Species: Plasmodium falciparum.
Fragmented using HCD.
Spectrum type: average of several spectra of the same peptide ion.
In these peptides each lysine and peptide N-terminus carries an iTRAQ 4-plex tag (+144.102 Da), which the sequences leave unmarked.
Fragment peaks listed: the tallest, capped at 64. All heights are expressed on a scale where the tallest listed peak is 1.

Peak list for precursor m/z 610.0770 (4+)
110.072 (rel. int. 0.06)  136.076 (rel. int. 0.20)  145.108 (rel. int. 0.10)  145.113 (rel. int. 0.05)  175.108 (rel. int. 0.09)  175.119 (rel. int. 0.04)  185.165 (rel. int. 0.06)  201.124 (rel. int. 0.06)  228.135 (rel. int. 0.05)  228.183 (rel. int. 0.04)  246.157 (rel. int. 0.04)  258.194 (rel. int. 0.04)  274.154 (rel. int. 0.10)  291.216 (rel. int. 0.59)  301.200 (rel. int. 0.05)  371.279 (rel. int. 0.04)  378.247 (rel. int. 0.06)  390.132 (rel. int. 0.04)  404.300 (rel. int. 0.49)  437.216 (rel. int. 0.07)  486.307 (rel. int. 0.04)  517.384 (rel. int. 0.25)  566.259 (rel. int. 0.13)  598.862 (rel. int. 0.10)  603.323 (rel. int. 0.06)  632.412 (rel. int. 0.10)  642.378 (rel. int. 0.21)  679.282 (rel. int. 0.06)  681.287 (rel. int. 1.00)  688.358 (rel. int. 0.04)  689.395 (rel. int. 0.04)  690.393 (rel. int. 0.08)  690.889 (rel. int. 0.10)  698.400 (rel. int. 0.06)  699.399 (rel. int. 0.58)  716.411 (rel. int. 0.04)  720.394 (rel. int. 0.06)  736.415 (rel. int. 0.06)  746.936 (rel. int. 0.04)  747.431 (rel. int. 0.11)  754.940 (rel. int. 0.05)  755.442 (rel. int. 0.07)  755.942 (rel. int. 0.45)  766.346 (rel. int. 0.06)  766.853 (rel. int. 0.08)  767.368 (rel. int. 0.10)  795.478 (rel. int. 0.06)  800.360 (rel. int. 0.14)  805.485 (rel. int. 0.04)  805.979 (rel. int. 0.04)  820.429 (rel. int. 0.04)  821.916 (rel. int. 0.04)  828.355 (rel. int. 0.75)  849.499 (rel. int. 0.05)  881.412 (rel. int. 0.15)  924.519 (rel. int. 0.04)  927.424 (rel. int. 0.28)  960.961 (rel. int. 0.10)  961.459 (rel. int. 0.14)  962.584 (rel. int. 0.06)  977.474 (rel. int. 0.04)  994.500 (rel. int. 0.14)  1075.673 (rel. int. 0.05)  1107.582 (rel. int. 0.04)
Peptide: EYEDFVLNSKEYDIIK (0.99)
Modifications: only the fixed ones | Intensity explained: 76% | Bond coverage: 15 of 15 | Order not shown by the fragments: none
Annotation: 681.29 is b4; 828.36 is b5; 291.22 is y1; 699.40 is y9²⁺; 404.30 is y2; 755.94 is y10²⁺; 927.42 is b6; 517.38 is y3; 642.38 is y8²⁺; 136.08 is imm Y; 800.36 is a5; 961.46 is b13²⁺ 13C; 566.26 is b3; 747.43 is y10-NH3²⁺; 690.89 is y9-NH3²⁺; 274.15 is b1; 145.11 is intact tag; 632.41 is y4; 960.96 is b13²⁺; 598.86 is y7²⁺; 690.39 is y9-H2O²⁺; 437.22 is b2; 603.32 is internal-NSKE; 795.48 is y5; 228.14 is internal-LN; 746.94 is y10-H2O²⁺; 924.52 is y6; 246.16 is a1; 821.92 is b11²⁺